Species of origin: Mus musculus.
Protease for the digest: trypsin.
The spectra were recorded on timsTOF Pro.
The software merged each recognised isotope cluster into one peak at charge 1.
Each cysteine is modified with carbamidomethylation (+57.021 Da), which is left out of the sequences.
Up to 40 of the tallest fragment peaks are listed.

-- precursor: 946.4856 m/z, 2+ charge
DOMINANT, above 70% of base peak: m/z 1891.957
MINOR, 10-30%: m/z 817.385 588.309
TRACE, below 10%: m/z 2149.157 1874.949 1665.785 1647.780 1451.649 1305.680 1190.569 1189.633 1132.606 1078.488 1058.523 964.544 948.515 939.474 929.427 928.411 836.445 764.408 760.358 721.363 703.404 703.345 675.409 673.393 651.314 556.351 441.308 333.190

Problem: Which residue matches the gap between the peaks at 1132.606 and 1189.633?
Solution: The interval measures 57.027 and matches glycine (G), residue mass 57.021.

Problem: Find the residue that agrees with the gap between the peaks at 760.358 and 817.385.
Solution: Gap of 57.027 observed, consistent with residue mass 57.021 for glycine (G).

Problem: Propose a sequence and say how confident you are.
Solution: {"IIK[hydroxyisobutyryl]DFMIQGGDPTGTGR": "highly likely"}

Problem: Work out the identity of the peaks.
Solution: {"333.190": "y3", "441.308": "b3", "588.309": "y6", "675.409": "a5", "703.345": "y7", "703.404": "b5", "760.358": "y8", "817.385": "y9", "928.411": "y10-NH3", "1058.523": "y11", "1132.606": "b9", "1189.633": "b10", "1451.649": "y14", "1647.780": "y15-H2O", "1665.785": "y15", "1891.957": "prec"}

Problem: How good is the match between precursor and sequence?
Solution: The calculated m/z comes out at 946.4828, for an error of +3.0 ppm.

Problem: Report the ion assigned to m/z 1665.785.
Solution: What appears at m/z 1665.785 is y15, namely the last 15 residues (KDFMIQGGDPTGTGR), charge 1+.